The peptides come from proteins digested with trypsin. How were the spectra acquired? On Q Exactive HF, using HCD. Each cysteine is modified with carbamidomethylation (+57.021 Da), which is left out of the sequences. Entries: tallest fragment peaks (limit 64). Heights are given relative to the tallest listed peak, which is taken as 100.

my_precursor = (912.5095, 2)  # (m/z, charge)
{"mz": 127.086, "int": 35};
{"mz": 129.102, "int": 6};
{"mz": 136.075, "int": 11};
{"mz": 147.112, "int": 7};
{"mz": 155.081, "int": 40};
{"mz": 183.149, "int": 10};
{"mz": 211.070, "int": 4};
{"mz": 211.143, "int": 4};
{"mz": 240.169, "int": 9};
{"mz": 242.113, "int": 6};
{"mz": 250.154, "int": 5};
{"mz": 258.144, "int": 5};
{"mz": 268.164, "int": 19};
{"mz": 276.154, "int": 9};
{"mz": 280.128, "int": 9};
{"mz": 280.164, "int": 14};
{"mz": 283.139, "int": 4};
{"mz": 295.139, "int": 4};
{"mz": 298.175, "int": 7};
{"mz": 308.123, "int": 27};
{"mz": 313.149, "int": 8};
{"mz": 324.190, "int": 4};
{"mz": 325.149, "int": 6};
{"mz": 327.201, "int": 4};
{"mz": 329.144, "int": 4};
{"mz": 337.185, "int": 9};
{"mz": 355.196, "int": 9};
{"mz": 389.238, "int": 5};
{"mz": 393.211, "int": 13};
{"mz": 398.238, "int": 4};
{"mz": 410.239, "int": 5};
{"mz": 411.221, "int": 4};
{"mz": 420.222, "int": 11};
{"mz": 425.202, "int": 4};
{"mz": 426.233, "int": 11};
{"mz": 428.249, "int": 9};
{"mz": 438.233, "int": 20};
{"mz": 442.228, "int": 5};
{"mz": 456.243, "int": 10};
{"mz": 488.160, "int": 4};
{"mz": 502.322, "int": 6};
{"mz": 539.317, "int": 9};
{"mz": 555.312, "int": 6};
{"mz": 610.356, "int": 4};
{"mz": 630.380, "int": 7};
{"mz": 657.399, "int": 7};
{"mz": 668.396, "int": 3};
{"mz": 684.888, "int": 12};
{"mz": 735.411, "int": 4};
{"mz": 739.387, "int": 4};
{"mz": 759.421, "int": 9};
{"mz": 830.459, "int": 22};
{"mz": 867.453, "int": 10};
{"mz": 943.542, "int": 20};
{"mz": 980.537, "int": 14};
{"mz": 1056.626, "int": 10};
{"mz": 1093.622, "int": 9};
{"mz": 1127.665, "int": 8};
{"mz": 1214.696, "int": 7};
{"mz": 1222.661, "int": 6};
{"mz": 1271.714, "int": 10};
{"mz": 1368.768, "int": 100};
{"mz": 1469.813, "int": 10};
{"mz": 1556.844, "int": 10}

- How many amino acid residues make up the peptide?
  18 amino acid residues.

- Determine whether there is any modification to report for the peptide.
  No modification to report.

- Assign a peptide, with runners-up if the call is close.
  GPLSTPGSAIIAEQLIEK
Confidence: confident, 99%

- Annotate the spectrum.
  a2	127.086
y1-H2O	129.102
y1	147.112
b2	155.081
internal PL-CO	183.149
internal PL	211.143
a3	240.169
internal PGS	242.113
b3-H2O	250.154
y2-H2O	258.144
b3	268.164
y2	276.154
internal PLS-H2O	280.164
internal PLS	298.175
internal PGSA	313.149
a4	327.201
internal AEQ	329.144
b4-H2O	337.185
b4	355.196
y3	389.238
internal PGSAI	426.233
a5	428.249
b5-H2O	438.233
internal IAEQ	442.228
b5	456.243
y4	502.322
internal PGSAII	539.317
y5	630.380
y13^2+	684.888
y14^2+	735.411
y6	759.421
y7	830.459
y8	943.542
y9	1056.626
y10	1127.665
y11	1214.696
y12	1271.714
y13	1368.768
y14	1469.813
y15	1556.844

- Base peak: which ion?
  The ion observed at m/z 1368.768 is y13. It represents the last 13 residues (PGSAIIAEQLIEK), charge 1+.

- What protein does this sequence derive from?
  Serine protease SPPA, chloroplastic (SPPA, Q9C9C0, Arabidopsis thaliana), residues 390 to 407.

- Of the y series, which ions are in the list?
  y1, y2, y3, y4, y5, y6, y7, y8, y9, y10, y11, y12, y13, y14 and y15.